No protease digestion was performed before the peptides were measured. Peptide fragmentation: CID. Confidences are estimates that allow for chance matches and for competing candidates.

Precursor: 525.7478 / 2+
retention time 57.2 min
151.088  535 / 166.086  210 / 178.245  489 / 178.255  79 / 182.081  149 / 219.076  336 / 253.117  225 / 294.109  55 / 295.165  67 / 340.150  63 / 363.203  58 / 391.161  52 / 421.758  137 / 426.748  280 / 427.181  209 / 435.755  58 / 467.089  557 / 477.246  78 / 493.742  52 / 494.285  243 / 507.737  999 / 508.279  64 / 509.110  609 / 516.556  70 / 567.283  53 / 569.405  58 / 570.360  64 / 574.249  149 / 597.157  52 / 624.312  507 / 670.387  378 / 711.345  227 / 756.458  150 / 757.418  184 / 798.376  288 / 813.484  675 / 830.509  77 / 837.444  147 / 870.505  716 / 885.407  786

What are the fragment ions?
ion	m/z
y1	166.086
y2	253.117
y3	340.150
b3	363.203
y4	427.181
b4	477.246
y5	574.249
b5	624.312
b6	711.345
b7	798.376
b8	885.407

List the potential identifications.
KSFNFSSSF (prob. 99%)
Apparently also in the isolation window: LTDRLASLY/2 at m/z 526.29, with y1 182.081, y2 295.165, b6 670.387, b7 757.418, y7 837.444, b8 870.505